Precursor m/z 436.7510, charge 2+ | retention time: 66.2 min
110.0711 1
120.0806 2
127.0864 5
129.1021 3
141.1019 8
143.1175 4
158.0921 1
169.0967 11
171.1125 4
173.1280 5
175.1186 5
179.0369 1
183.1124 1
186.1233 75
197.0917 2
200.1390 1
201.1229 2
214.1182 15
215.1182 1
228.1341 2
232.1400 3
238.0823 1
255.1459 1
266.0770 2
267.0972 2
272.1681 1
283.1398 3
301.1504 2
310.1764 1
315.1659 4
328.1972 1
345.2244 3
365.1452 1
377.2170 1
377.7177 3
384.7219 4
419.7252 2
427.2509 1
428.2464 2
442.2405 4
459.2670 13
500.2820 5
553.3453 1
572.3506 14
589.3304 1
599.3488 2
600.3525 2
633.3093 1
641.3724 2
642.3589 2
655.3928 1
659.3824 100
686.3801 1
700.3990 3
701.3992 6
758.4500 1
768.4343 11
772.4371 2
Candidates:
* NVSINLGR 0.99
Modifications: none
Formula: C36H65N13O12
Calculated mass: 871.4876 Da
Bond coverage: 7 of 7
Observed mass: 871.487 Da
Order not shown by the fragments: none
Marked peaks: 143.1175 [internal LG-CO]; 158.0921 [y1-NH3]; 171.1125 [internal LG]; 173.1280 [internal SI-CO]; 175.1186 [y1]; 183.1124 [internal SI-H2O]; 186.1233 [a2]; 197.0917 [b2-NH3]; 200.1390 [internal IN-CO]; 201.1229 [internal SI]; 214.1182 [b2]; 228.1341 [internal IN]; 232.1400 [y2]; 283.1398 [b3-H2O]; 301.1504 [b3]; 315.1659 [internal SIN]; 328.1972 [y3-NH3]; 345.2244 [y3]; 428.2464 [internal SINL]; 442.2405 [y4-NH3]; 459.2670 [y4]; 572.3506 [y5]; 642.3589 [y6-NH3]; 659.3824 [y6]; 758.4500 [y7]

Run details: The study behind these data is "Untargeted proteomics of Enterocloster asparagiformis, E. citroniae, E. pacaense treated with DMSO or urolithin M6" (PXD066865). The peptides come from proteins digested with trypsin. These spectra were measured on Orbitrap Fusion.